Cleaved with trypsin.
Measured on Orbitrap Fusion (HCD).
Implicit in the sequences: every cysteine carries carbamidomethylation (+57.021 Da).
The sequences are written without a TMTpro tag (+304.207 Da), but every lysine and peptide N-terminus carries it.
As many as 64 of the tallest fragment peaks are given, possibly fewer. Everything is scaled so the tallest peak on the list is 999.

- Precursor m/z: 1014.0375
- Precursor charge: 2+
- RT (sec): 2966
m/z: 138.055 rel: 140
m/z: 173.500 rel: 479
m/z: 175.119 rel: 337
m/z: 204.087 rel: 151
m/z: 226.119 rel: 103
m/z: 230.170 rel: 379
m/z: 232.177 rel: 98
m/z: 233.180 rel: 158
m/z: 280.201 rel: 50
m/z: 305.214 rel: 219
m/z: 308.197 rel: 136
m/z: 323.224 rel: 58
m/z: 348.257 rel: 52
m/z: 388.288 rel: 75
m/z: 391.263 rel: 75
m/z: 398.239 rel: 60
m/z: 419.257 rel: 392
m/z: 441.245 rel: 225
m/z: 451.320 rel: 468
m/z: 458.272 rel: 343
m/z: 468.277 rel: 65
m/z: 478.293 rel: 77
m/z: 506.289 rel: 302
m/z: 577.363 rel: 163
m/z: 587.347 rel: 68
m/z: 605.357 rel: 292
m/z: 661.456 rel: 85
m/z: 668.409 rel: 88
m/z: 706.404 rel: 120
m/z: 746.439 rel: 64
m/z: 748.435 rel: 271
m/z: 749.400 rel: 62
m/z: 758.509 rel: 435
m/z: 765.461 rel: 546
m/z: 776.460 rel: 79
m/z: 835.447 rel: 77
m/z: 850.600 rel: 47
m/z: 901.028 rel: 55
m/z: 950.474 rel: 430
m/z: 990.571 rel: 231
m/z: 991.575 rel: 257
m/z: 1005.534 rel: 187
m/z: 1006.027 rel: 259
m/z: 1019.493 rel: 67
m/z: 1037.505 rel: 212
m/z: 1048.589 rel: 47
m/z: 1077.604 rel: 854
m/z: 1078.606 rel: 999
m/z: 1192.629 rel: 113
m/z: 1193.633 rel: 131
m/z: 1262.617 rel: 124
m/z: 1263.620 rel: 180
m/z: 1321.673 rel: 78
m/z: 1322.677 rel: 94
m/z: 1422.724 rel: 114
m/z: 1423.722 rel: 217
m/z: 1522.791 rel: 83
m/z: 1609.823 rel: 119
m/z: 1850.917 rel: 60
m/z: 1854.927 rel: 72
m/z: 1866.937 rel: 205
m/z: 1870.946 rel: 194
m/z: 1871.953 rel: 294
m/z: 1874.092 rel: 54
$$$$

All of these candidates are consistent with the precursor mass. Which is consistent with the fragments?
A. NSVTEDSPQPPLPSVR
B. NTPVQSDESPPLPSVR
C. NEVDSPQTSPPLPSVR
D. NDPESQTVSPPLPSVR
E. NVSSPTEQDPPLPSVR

NSVTEDSPQPPLPSVR, candidate A.

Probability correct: 0.99
Fragment matches: 175.119 (y1+ +R), 458.272 (y4+ +PSV), 668.409 (y6+ +PL), 765.461 (y7+ +P), 990.571 (y9+ +PQ), 1077.604 (y10+ +S), 1192.629 (y11+ +D), 1321.673 (y12+ +E), 1422.724 (y13+ +T), 419.257 (b1+ +N), 506.289 (b2+ +S), 605.357 (b3+ +V), 706.404 (b4+ +T), 835.447 (b5+ +E), 950.474 (b6+ +D), 1037.505 (b7+ +S), 1262.617 (b9+ +PQ), 441.245 (y4-NH3+), 748.435 (y7-NH3+), 587.347 (b3-H2O+), 1019.493 (b7-H2O+), 391.263 (a1+), 478.293 (a2+), 577.363 (a3+), 1005.534 (p-NH3++), 226.119 (int. PQ), 308.197 (int. PPL), 305.214 (tag ion), 991.575 (y9+ M+1), 1006.027 (p-NH3++ M+1), 1078.606 (y10+ M+1), 1193.633 (y11+ M+1), 1263.620 (b9+ M+1), 1322.677 (y12+ M+1)